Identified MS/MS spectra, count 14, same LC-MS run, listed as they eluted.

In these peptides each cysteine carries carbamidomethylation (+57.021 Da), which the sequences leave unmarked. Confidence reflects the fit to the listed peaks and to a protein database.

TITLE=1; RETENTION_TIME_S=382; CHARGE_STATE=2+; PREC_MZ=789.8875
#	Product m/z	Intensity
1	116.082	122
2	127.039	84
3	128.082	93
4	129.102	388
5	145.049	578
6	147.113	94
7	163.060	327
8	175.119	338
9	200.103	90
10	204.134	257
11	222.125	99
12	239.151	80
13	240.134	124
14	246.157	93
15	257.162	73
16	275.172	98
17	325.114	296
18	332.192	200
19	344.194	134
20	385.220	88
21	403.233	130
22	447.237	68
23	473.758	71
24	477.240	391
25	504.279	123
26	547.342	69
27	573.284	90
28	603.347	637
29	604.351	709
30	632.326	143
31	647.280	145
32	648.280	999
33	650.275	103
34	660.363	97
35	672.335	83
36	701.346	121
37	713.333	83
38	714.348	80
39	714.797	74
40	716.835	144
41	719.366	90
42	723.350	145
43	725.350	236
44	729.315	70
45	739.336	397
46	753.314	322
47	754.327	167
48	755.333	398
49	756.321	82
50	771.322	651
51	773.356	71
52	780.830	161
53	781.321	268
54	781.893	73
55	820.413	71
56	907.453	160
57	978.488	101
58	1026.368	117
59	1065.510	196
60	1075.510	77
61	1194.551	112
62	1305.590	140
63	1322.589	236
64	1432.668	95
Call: KQQESASTSGATAGAGK
Confidence: 99%
Measured neutral mass: 1577.760 Da
What each peak is: y1-H2O (129.102), y1 (147.113), AGA internal (200.103), y2 (204.134), b2-H2O (239.151), b2-NH3 (240.134), b2 (257.162), y3 (275.172), y4 (332.192), b3 (385.220), y5 (403.233), y6 (504.279), y8 (632.326), b6 (672.335), y9-H2O (701.346), b16²⁺ (716.835), y9 (719.366), y10 (820.413), y11 (907.453), y12 (978.488), y13 (1065.510), b11 (1075.510), y14 (1194.551), y15-NH3 (1305.590), b16 (1432.668)

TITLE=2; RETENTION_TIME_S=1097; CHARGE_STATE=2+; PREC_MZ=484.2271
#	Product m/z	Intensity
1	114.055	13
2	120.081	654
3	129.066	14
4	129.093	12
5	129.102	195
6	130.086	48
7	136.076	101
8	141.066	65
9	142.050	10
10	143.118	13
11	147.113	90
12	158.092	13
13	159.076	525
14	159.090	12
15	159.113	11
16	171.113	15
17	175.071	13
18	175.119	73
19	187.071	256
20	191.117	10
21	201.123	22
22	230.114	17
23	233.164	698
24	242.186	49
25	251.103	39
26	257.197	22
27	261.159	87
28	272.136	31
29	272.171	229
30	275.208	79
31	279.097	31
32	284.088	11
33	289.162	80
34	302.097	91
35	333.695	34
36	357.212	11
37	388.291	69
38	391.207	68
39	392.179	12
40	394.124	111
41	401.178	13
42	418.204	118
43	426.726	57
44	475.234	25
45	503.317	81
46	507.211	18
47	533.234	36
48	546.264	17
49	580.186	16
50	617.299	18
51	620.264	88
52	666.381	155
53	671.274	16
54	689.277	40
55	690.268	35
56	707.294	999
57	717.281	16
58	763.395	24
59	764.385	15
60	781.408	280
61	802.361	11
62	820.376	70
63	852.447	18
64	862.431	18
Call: FISSDENR
Confidence: 99%
Measured neutral mass: 966.440 Da
What each peak is: immonium F (120.081), y1-NH3 (158.092), SS internal (175.071), y1 (175.119), IS internal (201.123), a2 (233.164), b2 (261.159), y2-NH3 (272.136), y2 (289.162), y3-NH3 (401.178), y3 (418.204), y4 (533.234), y5 (620.264), y6-H2O (689.277), y6-NH3 (690.268), y6 (707.294), y7-H2O (802.361), y7 (820.376)
Apparently also in the isolation window: DADYDLKK [z=2] - y1 (147.113), b2 (187.071), y2 (275.208), b3 (302.097), y3 (388.291), y4 (503.317), b5 (580.186), y5 (666.381), y6 (781.408), y7 (852.447)

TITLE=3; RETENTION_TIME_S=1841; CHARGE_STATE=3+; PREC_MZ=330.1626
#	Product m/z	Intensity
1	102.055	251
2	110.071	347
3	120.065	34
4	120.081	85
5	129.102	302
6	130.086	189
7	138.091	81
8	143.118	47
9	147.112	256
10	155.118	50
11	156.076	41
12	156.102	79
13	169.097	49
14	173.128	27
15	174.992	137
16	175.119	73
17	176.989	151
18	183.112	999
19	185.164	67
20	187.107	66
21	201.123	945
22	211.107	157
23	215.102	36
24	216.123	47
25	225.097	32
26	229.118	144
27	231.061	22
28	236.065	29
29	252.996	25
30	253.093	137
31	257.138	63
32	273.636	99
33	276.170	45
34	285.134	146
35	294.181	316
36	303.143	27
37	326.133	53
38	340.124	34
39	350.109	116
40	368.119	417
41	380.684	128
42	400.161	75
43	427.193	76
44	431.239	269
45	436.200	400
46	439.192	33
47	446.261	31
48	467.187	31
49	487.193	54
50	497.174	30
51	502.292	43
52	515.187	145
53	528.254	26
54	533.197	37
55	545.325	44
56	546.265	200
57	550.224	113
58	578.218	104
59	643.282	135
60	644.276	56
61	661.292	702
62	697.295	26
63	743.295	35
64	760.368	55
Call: VEVDDHFK
Confidence: 99%
Measured neutral mass: 987.466 Da
What each peak is: immonium E (102.055), immonium H (110.071), immonium F (120.081), y1-H2O (129.102), y1-NH3 (130.086), y1 (147.112), VD-CO internal (187.107), a2 (201.123), b2-H2O (211.107), VD internal (215.102), y3²⁺ (216.123), DH-CO internal (225.097), b2 (229.118), DD internal (231.061), DH internal (253.093), HF-CO internal (257.138), y4²⁺ (273.636), y2-H2O (276.170), HF internal (285.134), y2 (294.181), DDH internal (368.119), y6²⁺ (380.684), DHF internal (400.161), y3 (431.239), y7-H2O²⁺ (436.200), VDDH internal (467.187), DDHF internal (515.187), y4-H2O (528.254), y4 (546.265), y5-H2O (643.282), y5 (661.292), y6 (760.368)

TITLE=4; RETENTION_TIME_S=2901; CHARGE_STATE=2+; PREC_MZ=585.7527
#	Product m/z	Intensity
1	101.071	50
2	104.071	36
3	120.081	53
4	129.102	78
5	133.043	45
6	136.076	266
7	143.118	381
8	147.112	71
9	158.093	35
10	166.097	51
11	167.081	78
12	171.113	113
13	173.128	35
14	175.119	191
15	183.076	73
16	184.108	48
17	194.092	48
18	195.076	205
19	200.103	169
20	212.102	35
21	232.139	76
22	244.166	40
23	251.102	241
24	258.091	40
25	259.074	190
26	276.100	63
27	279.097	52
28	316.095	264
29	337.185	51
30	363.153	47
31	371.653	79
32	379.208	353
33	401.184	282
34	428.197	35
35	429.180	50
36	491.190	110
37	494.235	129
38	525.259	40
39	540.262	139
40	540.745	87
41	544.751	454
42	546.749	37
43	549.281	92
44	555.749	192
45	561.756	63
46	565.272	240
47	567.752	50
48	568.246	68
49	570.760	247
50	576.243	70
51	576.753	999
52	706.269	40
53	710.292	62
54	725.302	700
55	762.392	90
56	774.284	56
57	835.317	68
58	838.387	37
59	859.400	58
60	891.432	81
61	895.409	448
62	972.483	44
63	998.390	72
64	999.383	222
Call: QM[+15.9949]GICADFGR
Confidence: 99%
Measured neutral mass: 1169.491 Da
What each peak is: a1 (101.071), immonium F (120.081), immonium C(cam) (133.043), GI-CO internal (143.118), y1-NH3 (158.093), GI internal (171.113), y1 (175.119), b2-CH4SO (212.102), y2 (232.139), b2-H2O (258.091), b2-NH3 (259.074), b2 (276.100), b3-NH3 (316.095), y6²⁺ (363.153), y3 (379.208), b4-H2O (428.197), b4-NH3 (429.180), y4 (494.235), y5 (565.272), precursor-H2O²⁺ (576.753), y6 (725.302), b7-H2O (774.284), y7 (838.387), y8 (895.409)

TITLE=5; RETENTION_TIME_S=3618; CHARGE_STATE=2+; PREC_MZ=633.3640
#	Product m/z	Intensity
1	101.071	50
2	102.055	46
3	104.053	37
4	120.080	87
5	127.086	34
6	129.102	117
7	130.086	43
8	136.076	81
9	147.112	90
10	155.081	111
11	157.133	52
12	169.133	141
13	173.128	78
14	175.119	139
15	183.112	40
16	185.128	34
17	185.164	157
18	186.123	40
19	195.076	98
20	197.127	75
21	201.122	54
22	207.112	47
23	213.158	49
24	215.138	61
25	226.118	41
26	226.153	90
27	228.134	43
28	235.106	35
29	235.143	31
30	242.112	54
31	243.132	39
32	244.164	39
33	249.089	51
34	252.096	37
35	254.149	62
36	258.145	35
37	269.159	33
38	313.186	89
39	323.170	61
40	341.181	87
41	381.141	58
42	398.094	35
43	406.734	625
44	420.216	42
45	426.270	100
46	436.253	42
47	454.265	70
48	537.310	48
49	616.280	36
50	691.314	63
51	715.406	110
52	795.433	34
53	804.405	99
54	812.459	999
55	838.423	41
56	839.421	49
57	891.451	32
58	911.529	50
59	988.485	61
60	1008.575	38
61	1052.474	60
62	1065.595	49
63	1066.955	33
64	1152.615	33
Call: LSGPVPPTQLTR
Confidence: 99%
Measured neutral mass: 1264.713 Da
What each peak is: immonium Q (101.071), GP-CO internal (127.086), GP internal (155.081), PV-CO internal (169.133), a2 (173.128), y1 (175.119), b2-H2O (183.112), PV internal (197.127), b2 (201.122), LT internal (215.138), SGP internal (242.112), GPV internal (254.149), b3 (258.145), SGPV internal (341.181), y7²⁺ (406.734), a5 (426.270), b5-H2O (436.253), b5 (454.265), y6 (715.406), y7-NH3 (795.433), y7 (812.459), y8 (911.529), y9 (1008.575), y10 (1065.595)

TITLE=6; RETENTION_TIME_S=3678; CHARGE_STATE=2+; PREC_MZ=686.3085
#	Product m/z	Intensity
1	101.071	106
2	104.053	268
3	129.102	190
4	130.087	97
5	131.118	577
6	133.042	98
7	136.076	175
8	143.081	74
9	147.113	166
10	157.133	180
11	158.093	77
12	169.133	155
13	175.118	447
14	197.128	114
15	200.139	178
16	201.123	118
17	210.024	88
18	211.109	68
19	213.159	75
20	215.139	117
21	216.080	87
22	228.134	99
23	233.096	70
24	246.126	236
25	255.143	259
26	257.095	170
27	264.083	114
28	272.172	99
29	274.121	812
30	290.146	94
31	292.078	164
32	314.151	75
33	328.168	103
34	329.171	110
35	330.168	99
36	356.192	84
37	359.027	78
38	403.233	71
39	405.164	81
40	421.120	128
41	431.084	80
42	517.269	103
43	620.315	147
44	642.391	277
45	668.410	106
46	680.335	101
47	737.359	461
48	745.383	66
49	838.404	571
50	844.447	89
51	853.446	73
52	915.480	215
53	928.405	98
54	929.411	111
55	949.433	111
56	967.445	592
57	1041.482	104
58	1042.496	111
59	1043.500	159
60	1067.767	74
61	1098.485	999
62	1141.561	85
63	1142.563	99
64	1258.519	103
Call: LCMETGYNLDR
Confidence: 99%
Measured neutral mass: 1370.602 Da
What each peak is: immonium M (104.053), immonium C(cam) (133.042), immonium Y (136.076), y1-NH3 (158.093), y1 (175.118), NL-CO internal (200.139), NL internal (228.134), a2 (246.126), CM-CO internal (264.083), b2 (274.121), y2 (290.146), CM internal (292.078), y3 (403.233), b3 (405.164), CME internal (421.120), y4 (517.269), y5 (680.335), y6 (737.359), y7 (838.404), y8-H2O (949.433), y8 (967.445), y9 (1098.485), y10 (1258.519)

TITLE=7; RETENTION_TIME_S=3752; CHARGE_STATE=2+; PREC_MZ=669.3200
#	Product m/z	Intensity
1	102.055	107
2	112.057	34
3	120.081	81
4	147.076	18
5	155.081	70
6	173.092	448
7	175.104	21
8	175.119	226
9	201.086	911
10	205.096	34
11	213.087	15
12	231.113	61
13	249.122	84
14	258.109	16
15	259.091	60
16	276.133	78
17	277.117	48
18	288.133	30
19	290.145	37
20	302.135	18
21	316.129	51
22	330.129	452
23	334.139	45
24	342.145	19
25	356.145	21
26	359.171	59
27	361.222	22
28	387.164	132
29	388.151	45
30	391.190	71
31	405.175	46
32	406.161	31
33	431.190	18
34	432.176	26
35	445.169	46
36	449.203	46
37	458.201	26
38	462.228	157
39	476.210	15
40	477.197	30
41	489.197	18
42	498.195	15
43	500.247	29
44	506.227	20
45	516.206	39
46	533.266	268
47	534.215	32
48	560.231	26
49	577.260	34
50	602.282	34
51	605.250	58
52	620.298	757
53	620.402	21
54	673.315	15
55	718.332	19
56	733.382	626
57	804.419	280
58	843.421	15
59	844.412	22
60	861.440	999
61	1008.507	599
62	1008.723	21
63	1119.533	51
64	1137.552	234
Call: AEEFGALSAATDR
Confidence: 99%
Measured neutral mass: 1336.625 Da
What each peak is: immonium E (102.055), immonium F (120.081), a2 (173.092), y1 (175.119), b2 (201.086), FG internal (205.096), EF-CO internal (249.122), EE internal (259.091), FGA internal (276.133), EF internal (277.117), y2 (290.145), a3 (302.135), EFG-H2O internal (316.129), b3 (330.129), EFG internal (334.139), EEF-H2O internal (388.151), y3 (391.190), EFGA internal (405.175), EEF internal (406.161), a4 (449.203), y4 (462.228), b4 (477.197), b5-H2O (516.206), y5 (533.266), b5 (534.215), a6 (577.260), y6-H2O (602.282), b6 (605.250), y6 (620.298), b7 (718.332), y7 (733.382), y8 (804.419), y9-NH3 (844.412), y9 (861.440), y10 (1008.507), y11-H2O (1119.533), y11 (1137.552)

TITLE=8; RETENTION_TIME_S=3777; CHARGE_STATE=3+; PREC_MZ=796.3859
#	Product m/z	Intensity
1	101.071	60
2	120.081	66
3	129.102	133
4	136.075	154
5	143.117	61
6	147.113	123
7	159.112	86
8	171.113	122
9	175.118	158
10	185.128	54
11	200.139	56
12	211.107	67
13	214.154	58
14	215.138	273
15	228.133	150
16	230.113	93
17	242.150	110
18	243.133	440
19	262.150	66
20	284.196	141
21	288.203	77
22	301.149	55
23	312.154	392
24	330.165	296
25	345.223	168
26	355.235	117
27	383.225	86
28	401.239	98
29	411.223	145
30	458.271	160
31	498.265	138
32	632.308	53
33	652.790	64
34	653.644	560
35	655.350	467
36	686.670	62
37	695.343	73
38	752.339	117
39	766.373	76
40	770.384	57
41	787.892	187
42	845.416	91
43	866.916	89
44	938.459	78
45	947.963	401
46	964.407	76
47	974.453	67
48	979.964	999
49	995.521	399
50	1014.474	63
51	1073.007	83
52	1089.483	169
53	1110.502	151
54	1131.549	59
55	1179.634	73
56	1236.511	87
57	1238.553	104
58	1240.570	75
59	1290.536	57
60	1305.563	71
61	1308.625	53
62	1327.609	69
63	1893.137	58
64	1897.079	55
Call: LESVPEM[+15.9949]NYEALPKDPNTPAR
Confidence: 90%
Measured neutral mass: 2386.136 Da
What each peak is: immonium Y (136.075), y1 (175.118), AL internal (185.128), a2 (215.138), b2 (243.133), b3-H2O (312.154), b3 (330.165), b4-H2O (411.223), y9²⁺ (498.265), y6 (655.350), y18³⁺ (686.670), y17-CH4SO²⁺ (947.963), y17²⁺ (979.964), y9 (995.521), y19²⁺ (1073.007), y11 (1179.634)

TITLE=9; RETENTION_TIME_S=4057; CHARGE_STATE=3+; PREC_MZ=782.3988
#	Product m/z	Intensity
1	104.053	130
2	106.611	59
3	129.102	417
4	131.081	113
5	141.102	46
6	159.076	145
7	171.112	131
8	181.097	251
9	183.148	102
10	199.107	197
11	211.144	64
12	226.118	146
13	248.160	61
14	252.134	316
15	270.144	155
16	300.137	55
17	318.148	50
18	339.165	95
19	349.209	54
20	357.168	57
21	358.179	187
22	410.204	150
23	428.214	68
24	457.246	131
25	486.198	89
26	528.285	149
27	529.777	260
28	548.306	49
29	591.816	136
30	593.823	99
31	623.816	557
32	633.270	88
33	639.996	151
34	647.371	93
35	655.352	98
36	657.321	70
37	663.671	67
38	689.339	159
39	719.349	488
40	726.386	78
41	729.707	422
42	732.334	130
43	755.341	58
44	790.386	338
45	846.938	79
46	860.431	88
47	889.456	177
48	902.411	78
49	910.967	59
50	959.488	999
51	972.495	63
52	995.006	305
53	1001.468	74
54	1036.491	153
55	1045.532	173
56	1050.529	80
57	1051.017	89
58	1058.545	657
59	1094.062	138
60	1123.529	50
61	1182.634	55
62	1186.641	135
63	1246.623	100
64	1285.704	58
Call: ASPTAPQMEFVKPAGADVQATTK
Confidence: 99%
Measured neutral mass: 2344.175 Da
What each peak is: immonium M (104.053), y1-H2O (129.102), a2 (131.081), b2 (159.076), PAG internal (226.118), y2 (248.160), PTA-H2O internal (252.134), PTA internal (270.144), b4-H2O (339.165), y3 (349.209), b5-H2O (410.204), b5 (428.214), PQME internal (486.198), y11²⁺ (529.777), y5 (548.306), y12²⁺ (593.823), PQMEF internal (633.270), y6 (647.371), y21³⁺ (729.707), PQMEFV internal (732.334), y16²⁺ (846.938), y17²⁺ (910.967), y18²⁺ (959.488), y19²⁺ (995.006), y20²⁺ (1045.532), y11 (1058.545), y21²⁺ (1094.062), y12 (1186.641), y13 (1285.704)
Apparently also in the isolation window: VSMPIM[+15.9949]VAPTAM[+15.9949]QR [z=2] - b3 (318.148), b5 (528.285), y6 (719.349), y7 (790.386), y8 (889.456), y9 (1036.491), y11 (1246.623)

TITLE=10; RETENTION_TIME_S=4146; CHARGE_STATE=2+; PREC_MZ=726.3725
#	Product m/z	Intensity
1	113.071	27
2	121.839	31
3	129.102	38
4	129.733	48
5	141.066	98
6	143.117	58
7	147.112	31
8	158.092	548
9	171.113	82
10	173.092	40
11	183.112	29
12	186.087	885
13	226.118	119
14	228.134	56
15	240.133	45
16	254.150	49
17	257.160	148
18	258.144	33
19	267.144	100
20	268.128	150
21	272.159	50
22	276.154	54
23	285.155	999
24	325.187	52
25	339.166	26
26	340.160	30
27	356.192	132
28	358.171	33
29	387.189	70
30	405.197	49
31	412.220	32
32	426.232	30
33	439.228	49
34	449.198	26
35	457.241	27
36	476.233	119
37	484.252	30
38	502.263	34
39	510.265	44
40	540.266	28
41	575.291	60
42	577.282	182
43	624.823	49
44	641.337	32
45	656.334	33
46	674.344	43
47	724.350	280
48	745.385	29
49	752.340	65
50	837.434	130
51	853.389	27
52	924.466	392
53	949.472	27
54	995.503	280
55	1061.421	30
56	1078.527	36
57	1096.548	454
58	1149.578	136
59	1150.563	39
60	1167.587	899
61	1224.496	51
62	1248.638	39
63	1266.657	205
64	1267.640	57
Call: NAVATASIFTAEEK
Confidence: 99%
Measured neutral mass: 1450.730 Da
What each peak is: y1-H2O (129.102), AV-CO internal (143.117), y1 (147.112), a2 (158.092), AV internal (171.113), AT internal (173.092), b2 (186.087), VAT-H2O internal (254.150), a3 (257.160), y2-H2O (258.144), b3-H2O (267.144), b3-NH3 (268.128), VAT internal (272.159), y2 (276.154), b3 (285.155), b4-NH3 (339.166), b4 (356.192), y3-H2O (387.189), y3 (405.197), b5-H2O (439.228), b5 (457.241), y4 (476.233), b6-H2O (510.265), y10-NH3²⁺ (540.266), y11-H2O²⁺ (575.291), y5 (577.282), y12-H2O²⁺ (624.823), y6 (724.350), y7 (837.434), y8 (924.466), y9 (995.503), y10 (1096.548), y11-H2O (1149.578), y11-NH3 (1150.563), y11 (1167.587), y12-H2O (1248.638), y12 (1266.657)

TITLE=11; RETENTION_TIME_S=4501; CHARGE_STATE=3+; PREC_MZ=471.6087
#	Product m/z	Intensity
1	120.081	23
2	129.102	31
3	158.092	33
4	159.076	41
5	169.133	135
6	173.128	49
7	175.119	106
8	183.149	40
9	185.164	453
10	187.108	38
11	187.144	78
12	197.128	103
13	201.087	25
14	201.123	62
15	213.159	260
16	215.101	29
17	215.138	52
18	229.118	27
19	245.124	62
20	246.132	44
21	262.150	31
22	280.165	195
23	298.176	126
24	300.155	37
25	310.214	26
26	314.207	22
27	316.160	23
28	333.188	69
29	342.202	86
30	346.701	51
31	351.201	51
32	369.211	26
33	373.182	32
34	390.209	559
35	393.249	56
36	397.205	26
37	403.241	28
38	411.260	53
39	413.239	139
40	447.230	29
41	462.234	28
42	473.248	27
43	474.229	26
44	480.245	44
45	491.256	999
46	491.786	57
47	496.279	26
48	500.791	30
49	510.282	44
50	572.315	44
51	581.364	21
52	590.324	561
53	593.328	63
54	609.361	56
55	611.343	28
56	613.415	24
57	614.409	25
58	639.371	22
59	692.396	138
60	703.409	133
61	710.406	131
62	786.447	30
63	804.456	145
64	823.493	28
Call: LVEAPVTIVTGASR
Confidence: 99%
Measured neutral mass: 1411.804 Da
What each peak is: y1-NH3 (158.092), TG internal (159.076), PV-CO internal (169.133), VT-CO internal (173.128), y1 (175.119), a2 (185.164), TI-CO internal (187.144), PV internal (197.128), EA internal (201.087), VT internal (201.123), b2 (213.159), TI internal (215.138), VE internal (229.118), y2-NH3 (245.124), y5²⁺ (246.132), y2 (262.150), PVT-H2O internal (280.165), PVT internal (298.176), VEA internal (300.155), a3 (314.207), y3-NH3 (316.160), y3 (333.188), b3 (342.202), APVT internal (369.211), y4-NH3 (373.182), y4 (390.209), VEAP internal (397.205), PVTI internal (411.260), b4 (413.239), y5-H2O (473.248), y5-NH3 (474.229), y5 (491.256), y10-H2O²⁺ (491.786), y10²⁺ (500.791), y6-H2O (572.315), a6 (581.364), y6 (590.324), b6 (609.361), b7-H2O (692.396), y7 (703.409), b7 (710.406), y8-H2O (786.447), y8 (804.456), b8 (823.493)

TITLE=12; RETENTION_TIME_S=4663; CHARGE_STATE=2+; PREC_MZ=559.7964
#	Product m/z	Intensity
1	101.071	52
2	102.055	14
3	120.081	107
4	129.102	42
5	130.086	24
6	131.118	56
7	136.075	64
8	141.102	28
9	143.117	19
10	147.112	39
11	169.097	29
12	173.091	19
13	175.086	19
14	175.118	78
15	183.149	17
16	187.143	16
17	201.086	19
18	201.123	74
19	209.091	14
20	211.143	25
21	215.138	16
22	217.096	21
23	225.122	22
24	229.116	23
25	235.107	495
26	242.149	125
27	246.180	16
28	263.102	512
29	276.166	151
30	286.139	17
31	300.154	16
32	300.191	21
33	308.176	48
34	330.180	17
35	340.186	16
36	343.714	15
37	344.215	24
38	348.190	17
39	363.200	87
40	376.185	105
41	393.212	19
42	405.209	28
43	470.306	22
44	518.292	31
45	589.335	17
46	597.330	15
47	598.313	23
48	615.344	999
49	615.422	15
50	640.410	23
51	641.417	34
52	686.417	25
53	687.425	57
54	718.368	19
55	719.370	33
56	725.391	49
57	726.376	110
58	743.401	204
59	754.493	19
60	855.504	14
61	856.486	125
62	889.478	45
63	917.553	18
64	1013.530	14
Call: DFLQPLETR
Confidence: 99%
Measured neutral mass: 1117.578 Da
What each peak is: immonium Q (101.071), immonium E (102.055), immonium F (120.081), y1 (175.118), PL-CO internal (183.149), PL internal (211.143), a2 (235.107), LQ internal (242.149), b2 (263.102), y2 (276.166), y5²⁺ (308.176), PLE internal (340.186), a3 (348.190), y6-H2O²⁺ (363.200), b3 (376.185), y3 (405.209), y4 (518.292), y5-H2O (597.330), y5-NH3 (598.313), y5 (615.344), y6-H2O (725.391), y6-NH3 (726.376), y6 (743.401), y7 (856.486)

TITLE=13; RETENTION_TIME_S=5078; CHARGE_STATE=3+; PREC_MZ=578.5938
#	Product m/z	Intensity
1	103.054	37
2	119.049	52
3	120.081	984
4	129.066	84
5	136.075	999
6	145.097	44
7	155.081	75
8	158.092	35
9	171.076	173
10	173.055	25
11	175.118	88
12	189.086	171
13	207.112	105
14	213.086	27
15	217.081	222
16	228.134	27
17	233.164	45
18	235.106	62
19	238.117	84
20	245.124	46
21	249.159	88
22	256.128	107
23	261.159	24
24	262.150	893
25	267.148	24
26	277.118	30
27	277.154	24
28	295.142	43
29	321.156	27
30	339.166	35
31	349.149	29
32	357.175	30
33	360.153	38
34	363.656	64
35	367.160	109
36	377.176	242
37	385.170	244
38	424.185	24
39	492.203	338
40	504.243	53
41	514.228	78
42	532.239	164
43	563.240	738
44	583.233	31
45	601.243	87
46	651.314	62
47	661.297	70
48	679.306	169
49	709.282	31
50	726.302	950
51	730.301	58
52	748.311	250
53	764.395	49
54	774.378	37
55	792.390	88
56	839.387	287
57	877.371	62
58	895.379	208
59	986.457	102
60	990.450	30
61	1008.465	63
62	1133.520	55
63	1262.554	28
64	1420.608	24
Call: TDPGTEFFLYADDSR
Confidence: 99%
Measured neutral mass: 1732.760 Da
What each peak is: immonium F (120.081), immonium Y (136.075), PG internal (155.081), y1-NH3 (158.092), y1 (175.118), a2 (189.086), YA-CO internal (207.112), DP internal (213.086), b2 (217.081), FL-CO internal (233.164), YA internal (235.106), PGT-H2O internal (238.117), y2-NH3 (245.124), LY-CO internal (249.159), PGT internal (256.128), FL internal (261.159), y2 (262.150), FF-CO internal (267.148), EF internal (277.118), LY internal (277.154), FF internal (295.142), y3-NH3 (360.153), y6²⁺ (363.656), y3 (377.176), PGTE internal (385.170), EFF internal (424.185), y4 (492.203), PGTEF internal (532.239), y5 (563.240), b6-H2O (583.233), b6 (601.243), PGTEFF internal (679.306), y6-NH3 (709.282), y6 (726.302), b7-H2O (730.301), b7 (748.311), y7 (839.387), b8-H2O (877.371), b8 (895.379), y8 (986.457), b9-H2O (990.450), b9 (1008.465), y9 (1133.520), y10 (1262.554)

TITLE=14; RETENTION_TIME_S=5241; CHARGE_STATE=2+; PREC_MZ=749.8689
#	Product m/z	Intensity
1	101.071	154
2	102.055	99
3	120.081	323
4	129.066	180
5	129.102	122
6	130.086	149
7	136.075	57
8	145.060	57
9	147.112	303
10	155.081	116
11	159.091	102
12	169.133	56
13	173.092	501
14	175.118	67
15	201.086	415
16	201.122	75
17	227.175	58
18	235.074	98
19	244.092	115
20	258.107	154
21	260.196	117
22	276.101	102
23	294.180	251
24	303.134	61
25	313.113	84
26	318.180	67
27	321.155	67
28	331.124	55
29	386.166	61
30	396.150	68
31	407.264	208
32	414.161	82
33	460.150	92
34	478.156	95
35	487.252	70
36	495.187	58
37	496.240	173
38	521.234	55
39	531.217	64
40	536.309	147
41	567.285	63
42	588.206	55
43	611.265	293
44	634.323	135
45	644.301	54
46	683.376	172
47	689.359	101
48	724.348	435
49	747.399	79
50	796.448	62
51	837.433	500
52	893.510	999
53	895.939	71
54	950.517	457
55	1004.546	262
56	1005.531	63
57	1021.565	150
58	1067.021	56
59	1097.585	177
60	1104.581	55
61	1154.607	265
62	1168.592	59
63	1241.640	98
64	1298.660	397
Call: AEGSGFLLLDSDFK
Confidence: 90%
Measured neutral mass: 1497.723 Da
What each peak is: immonium E (102.055), immonium F (120.081), y1-H2O (129.102), y1-NH3 (130.086), GS internal (145.060), y1 (147.112), a2 (173.092), b2 (201.086), LL internal (227.175), b3 (258.107), y2 (294.180), GFL internal (318.180), EGSG internal (331.124), y4 (496.240), b6-H2O (531.217), y5 (611.265), b7-H2O (644.301), y6 (724.348), y7 (837.433), y8 (950.517), y9 (1097.585), y10 (1154.607), y11 (1241.640), y12 (1298.660)

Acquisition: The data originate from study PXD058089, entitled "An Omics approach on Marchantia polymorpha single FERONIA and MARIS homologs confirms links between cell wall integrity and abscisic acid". Sample origin: Marchantia polymorpha. Proteins were cut into peptides with trypsin. Mass spectrometer: Q Exactive Plus. Fragmentation method: HCD.